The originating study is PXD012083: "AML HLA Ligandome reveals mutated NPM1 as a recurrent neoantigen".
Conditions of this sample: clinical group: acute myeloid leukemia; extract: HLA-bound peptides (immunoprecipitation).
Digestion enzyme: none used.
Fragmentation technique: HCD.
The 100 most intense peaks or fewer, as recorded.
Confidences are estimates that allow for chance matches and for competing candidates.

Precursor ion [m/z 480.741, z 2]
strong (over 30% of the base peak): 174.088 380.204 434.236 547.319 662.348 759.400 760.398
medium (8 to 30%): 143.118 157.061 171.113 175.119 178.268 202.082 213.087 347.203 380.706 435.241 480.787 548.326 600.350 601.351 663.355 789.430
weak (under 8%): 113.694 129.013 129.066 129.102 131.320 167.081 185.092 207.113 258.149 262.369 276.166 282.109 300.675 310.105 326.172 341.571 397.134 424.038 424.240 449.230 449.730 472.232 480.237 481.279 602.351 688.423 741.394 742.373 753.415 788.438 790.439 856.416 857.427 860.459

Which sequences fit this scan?
NSPDISATR (prob. 99%)

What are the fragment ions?
  167.081 int SP-H2O
  174.088 a2
  175.119 y1
  185.092 int SP
  202.082 b2
  213.087 int PD
  276.166 y2
  282.109 b3-NH3
  326.172 int PDI
  347.203 y3
  380.204 y7++
  380.706 y7++ isotope
  397.134 b4-NH3
  434.236 y4
  435.241 y4 isotope
  472.232 precursor-NH3++
  547.319 y5
  548.326 y5 isotope
  662.348 y6
  663.355 y6 isotope
  741.394 y7-H2O
  742.373 y7-NH3
  759.400 y7
  760.398 y7 isotope